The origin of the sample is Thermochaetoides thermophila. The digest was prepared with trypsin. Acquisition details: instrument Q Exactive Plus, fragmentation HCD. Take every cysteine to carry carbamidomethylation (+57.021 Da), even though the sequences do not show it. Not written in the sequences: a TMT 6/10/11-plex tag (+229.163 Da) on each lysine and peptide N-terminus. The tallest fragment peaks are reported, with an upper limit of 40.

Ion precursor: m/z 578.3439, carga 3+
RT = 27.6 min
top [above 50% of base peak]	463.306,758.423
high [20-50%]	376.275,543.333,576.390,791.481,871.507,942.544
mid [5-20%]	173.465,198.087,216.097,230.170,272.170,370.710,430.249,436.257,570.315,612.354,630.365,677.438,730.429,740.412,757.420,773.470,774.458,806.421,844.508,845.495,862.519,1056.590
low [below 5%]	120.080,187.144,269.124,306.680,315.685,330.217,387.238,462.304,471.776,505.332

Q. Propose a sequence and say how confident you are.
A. EAISQLANTLSK
Est. probability: 0.99

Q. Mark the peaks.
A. y_1 at 376.275, y_2 at 463.306, y_3 at 576.390, y_4 at 677.438, y_5 at 791.481, y_6 at 862.519, b_2 at 430.249, b_3 at 543.333, b_4 at 630.365, b_5 at 758.423, b_6 at 871.507, b_7 at 942.544, b_8 at 1056.590, y_4-18^2 at 330.217, y_5-18 at 773.470, y_5-17 at 774.458, y_5-18^2 at 387.238, y_6-18 at 844.508, y_6-17 at 845.495, b_4-18 at 612.354, b_5-18 at 740.412, a_5 at 730.429, int. SQ-18 at 198.087, int. SQ at 216.097, whole tag at 230.170

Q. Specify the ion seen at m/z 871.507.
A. Peak m/z 871.507 -> b_6: the first 6 residues (EAISQL), charge 1+.

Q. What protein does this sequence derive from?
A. PLC-like phosphodiesterase (CTHT_0055630, G0SC23, Chaetomium thermophilum), residues 202 to 213.

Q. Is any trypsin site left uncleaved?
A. None.